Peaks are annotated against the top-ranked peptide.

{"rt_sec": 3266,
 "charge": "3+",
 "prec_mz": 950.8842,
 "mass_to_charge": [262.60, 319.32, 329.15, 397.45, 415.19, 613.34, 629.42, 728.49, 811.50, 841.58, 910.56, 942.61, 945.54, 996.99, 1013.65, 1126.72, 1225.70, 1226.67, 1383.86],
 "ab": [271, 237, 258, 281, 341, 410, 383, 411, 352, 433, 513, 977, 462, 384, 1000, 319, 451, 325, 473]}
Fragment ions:
629.42 → y5
728.49 → y6
841.58 → y7
942.61 → y8
1013.65 → y9
1126.72 → y10
1383.86 → y13
811.50 → b7
910.56 → b8
613.34 → b11(2+)
First choice: MSRPLLIVAEDIEGEALATLVVNKLR
Certainty: probable
PTMs: none; Chemical formula: C126H220N34O38S; Precursor error: +9.1 ppm; Explained intensity: 64%; Cleavages seen: 10 of 25; Residues the ladder does not order: M1-I7, A9-D11, I12-E13, G14-A16, V22-R26

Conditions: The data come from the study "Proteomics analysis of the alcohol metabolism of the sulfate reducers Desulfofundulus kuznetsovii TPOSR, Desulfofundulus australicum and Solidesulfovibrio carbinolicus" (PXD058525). Sample conditions: material: cells; genotype: wild type; treatment: electron donor: ethanol; dose: 20 mM; medium: sulfate basal medium with cobalt and vitamin B12; time: mid-exponential phase. The peptides result from digestion with trypsin. Acquisition details: instrument Orbitrap Exploris 480, fragmentation HCD.